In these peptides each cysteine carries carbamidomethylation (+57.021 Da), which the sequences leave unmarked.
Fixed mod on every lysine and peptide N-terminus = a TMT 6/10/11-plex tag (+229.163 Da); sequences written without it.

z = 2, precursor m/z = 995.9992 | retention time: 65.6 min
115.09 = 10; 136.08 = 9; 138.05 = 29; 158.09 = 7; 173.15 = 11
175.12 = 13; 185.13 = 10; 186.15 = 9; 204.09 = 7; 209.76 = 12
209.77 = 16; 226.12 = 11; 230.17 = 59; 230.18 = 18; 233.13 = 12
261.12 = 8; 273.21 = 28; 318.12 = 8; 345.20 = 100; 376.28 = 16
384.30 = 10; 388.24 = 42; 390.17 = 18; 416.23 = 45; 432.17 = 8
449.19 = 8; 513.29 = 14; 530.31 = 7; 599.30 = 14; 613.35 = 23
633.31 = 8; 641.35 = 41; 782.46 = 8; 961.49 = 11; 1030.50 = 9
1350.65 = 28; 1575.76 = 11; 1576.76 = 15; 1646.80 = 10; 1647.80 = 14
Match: DAPQPYELNTAINCR [0.99]
Monoisotopic mass: 1989.9781 Da; Precursor mass error: +2.9 ppm; Explained intensity: 73%; From protein: 7SK snRNA methylphosphate capping enzyme (MEPCE, Q7L2J0); Organism: Homo sapiens; Order taken from the database: P5-E7, L8-T10, A11-I12, N13-C14
Fragment matches:
115.09 = 10 (unknown); 136.08 = 9 (imm(Y)); 138.05 = 29 (unknown); 158.09 = 7 (y1-17); 173.15 = 11 (unknown)
175.12 = 13 (y1); 185.13 = 10 (AI internal); 186.15 = 9 (unknown); 204.09 = 7 (unknown); 209.76 = 12 (unknown)
209.77 = 16 (unknown); 226.12 = 11 (PQ internal); 230.17 = 59 (tag ion); 230.18 = 18 (unknown); 233.13 = 12 (PY-28 internal)
261.12 = 8 (PY internal); 273.21 = 28 (unknown); 318.12 = 8 (y2-17); 345.20 = 100 (b1); 376.28 = 16 (unknown)
384.30 = 10 (unknown); 388.24 = 42 (a2); 390.17 = 18 (PYE internal); 416.23 = 45 (b2); 432.17 = 8 (y3-17)
449.19 = 8 (y3); 513.29 = 14 (b3); 530.31 = 7 (unknown); 599.30 = 14 (unknown); 613.35 = 23 (a4)
633.31 = 8 (y5); 641.35 = 41 (b4); 782.46 = 8 (unknown); 961.49 = 11 (y8); 1030.50 = 9 (b7)
1350.65 = 28 (y11); 1575.76 = 11 (y13); 1576.76 = 15 (y13 isotope); 1646.80 = 10 (y14); 1647.80 = 14 (y14 isotope)

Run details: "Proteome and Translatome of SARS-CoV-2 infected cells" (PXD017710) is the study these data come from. The material is from Homo sapiens. Sample details: run type: fraction series; material: cells; fraction: 2. Protease: trypsin. Acquired on Q Exactive HF with HCD.